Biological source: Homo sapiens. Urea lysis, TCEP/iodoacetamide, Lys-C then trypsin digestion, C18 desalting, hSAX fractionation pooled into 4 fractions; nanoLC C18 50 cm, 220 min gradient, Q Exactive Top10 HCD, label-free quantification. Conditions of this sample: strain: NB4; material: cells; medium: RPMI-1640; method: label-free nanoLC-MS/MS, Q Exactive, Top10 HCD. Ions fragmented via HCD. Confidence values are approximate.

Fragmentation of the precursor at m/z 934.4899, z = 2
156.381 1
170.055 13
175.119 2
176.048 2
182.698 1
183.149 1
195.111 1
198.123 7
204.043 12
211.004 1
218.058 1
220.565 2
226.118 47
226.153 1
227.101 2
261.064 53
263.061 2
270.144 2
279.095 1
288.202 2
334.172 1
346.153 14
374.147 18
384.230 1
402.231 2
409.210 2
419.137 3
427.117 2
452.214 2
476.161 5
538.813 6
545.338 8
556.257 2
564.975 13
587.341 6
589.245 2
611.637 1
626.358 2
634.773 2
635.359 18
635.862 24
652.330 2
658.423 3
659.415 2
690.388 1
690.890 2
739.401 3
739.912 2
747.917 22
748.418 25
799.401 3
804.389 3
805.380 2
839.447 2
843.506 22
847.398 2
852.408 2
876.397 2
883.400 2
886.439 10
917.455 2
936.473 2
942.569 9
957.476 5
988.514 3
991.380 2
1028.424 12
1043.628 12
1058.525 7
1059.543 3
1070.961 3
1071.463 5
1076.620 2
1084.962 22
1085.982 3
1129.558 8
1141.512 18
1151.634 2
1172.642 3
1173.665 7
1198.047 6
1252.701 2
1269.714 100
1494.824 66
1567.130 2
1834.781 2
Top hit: [Carbamyl]-C[Carbamidomethyl]GLPQPETVGQLGTVLR
Conf.: 99%
Formula: C79H134N24O26S
Calculated monoisotopic mass: 1866.9622 Da
Error: +1.6 ppm
Share of listed intensity explained: 66%
Source protein: Myeloperoxidase (MPO, P05164)
Species: Homo sapiens
Neutral mass: 1866.965 Da
Stretches of unproven order: P4-Q5, P6-T8, G10-Q11, G13-V15
What each peak is:
175.119,y1
288.202,y2
545.338,y5
658.423,y6
843.506,y8
942.569,y9
1269.714,y12
635.359,y12²⁺
1494.824,y14
747.917,y14²⁺
204.043,b1
261.064,b2
374.147,b3
626.358,y12-H2O²⁺
690.388,y13-H2O²⁺
739.401,y14-NH3²⁺
176.048,a1
346.153,a3
198.123,int(PQ-CO)
226.118,int(PQ)
227.101,int(PE)
452.214,int(PQPE)
652.330,int(PQPETV)
635.862,y12²⁺ M+1
690.890,y13-H2O²⁺ M+1
748.418,y14²⁺ M+1